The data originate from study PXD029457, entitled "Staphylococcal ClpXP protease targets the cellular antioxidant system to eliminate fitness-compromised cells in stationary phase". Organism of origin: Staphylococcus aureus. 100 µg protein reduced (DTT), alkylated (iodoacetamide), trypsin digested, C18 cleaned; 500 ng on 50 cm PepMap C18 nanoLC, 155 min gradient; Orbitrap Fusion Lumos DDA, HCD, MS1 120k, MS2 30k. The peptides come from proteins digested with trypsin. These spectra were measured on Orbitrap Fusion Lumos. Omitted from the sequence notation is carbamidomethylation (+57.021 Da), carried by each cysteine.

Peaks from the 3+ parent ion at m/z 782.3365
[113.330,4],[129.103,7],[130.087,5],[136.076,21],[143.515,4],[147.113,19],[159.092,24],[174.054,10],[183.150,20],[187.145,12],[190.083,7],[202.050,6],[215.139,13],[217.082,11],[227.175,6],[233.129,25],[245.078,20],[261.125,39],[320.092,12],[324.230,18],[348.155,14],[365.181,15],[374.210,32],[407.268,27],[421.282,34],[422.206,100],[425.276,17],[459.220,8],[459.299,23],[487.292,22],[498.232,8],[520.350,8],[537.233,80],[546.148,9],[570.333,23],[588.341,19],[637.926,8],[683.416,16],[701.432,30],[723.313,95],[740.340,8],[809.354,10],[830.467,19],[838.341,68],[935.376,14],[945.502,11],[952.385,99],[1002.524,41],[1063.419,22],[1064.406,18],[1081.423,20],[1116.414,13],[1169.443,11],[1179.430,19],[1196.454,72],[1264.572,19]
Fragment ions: 147.113 -> y1; 365.181 -> y2; 422.206 -> y3; 537.233 -> y4; 723.313 -> y5; 838.341 -> y6; 952.385 -> y7; 1081.423 -> y8; 1196.454 -> y9; 261.125 -> b2; 374.210 -> b3; 487.292 -> b4; 588.341 -> b5; 701.432 -> b6; 830.467 -> b7; 945.502 -> b8; 1002.524 -> b9; 1264.572 -> b11; 129.103 -> y1-H2O; 130.087 -> y1-NH3; 348.155 -> y2-NH3; 1063.419 -> y8-H2O; 1064.406 -> y8-NH3; 1179.430 -> y9-NH3; 570.333 -> b5-H2O; 683.416 -> b6-H2O; 233.129 -> a2; 459.299 -> a4; 187.145 -> int. IT-CO; 215.139 -> int. IT; 217.082 -> int. ED-CO; 227.175 -> int. II; 245.078 -> int. ED; 320.092 -> int. DGM[Oxidation]; 324.230 -> int. PII; 425.276 -> int. PIIT; 136.076 -> immonium Y; 159.092 -> immonium W
Candidate sequences:
- YPIITIEDGM[Oxidation]DENDWDGW[Dioxidation]K [0.90]
Elemental formula: C103H145N23O38S
Precursor mass error: +1.5 ppm
Matched intensity: 84%
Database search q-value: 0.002